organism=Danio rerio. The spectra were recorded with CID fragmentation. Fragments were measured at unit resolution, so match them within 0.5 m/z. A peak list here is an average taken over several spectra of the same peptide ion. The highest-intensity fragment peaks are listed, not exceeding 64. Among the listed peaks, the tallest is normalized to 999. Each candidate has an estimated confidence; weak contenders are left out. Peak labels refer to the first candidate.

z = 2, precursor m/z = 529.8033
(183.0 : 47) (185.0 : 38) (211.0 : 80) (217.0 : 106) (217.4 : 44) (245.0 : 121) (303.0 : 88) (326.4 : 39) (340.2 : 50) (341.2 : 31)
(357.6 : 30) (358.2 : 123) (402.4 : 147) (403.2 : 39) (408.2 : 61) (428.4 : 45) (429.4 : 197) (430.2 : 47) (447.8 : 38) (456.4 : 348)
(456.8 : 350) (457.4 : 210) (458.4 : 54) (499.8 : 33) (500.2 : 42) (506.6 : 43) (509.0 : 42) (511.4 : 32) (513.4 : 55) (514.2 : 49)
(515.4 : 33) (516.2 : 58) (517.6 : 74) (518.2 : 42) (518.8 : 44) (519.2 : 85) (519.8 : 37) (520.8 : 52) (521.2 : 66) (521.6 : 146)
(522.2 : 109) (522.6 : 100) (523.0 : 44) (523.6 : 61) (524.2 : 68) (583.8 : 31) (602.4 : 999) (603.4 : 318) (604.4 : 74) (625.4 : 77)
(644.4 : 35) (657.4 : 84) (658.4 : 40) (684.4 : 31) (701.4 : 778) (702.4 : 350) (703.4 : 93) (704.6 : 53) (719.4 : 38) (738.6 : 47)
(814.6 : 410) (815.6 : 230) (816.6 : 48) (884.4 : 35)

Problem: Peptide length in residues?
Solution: Residues: 9.

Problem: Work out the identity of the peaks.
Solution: y2 +QR (303.0); y3 +V (402.4); y5 +AE (602.4); y6 +V (701.4); y7 +I (814.6); y8²⁺ +P (456.4); b2 +FP (245.0); b3 +I (358.2); b6 +VAE (657.4); b8 +VQ (884.4); y6-NH3 (684.4); b3-H2O (340.2); a2 (217.0); a4 (429.4); y3+i (403.2); y5+i (603.4); b6+i (658.4); y6+i (702.4); y7+i (815.6)

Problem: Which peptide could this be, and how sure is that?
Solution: FPIVAEVQR
Est. probability: 99%

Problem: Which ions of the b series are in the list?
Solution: b2, b3, b6 and b8.

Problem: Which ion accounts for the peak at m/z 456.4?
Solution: Ion: y8²⁺. m/z: 456.4. Corresponds to the last 8 residues (PIVAEVQR), charge 2+.